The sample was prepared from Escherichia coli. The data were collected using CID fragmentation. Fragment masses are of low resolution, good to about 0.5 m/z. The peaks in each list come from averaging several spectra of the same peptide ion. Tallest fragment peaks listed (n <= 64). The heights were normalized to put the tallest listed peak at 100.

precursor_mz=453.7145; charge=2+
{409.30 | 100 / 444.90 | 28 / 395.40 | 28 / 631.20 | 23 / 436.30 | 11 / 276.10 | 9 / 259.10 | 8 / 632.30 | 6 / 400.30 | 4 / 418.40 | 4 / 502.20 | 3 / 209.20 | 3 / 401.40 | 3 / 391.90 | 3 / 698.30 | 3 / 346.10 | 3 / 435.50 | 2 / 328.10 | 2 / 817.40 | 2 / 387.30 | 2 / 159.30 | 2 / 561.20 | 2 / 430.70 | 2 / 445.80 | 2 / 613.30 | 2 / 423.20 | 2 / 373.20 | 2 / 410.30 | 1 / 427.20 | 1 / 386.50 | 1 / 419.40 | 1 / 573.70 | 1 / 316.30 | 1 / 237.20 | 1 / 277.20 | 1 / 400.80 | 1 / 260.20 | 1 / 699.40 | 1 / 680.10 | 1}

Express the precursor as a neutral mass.
From (m/z − 1.00728) × 2 we get 905.414 Da.

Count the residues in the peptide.
8 residues long.

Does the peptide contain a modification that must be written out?
Modifications to report: none.

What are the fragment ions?
- 276.10: y2 +WA
- 561.20: y5 +VGE
- 698.30: y6 +H
- 209.20: b2 +AH
- 346.10: b3 +H
- 502.20: b5 +VG
- 631.20: b6 +E
- 259.10: y2-NH3
- 328.10: b3-H2O
- 409.30: b7++ or y7-H2O++
- 444.90: precursor-H2O++
- 632.30: b6 iso1
- 699.40: y6 iso1

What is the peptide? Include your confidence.
AHHVGEWA
Certainty: confident, 99%

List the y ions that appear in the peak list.
y2, y5 and y6.

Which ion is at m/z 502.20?
m/z 502.20 is identified as b5, representing the first 5 residues (AHHVG), charge 1+.

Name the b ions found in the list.
b2, b3, b5 and b6.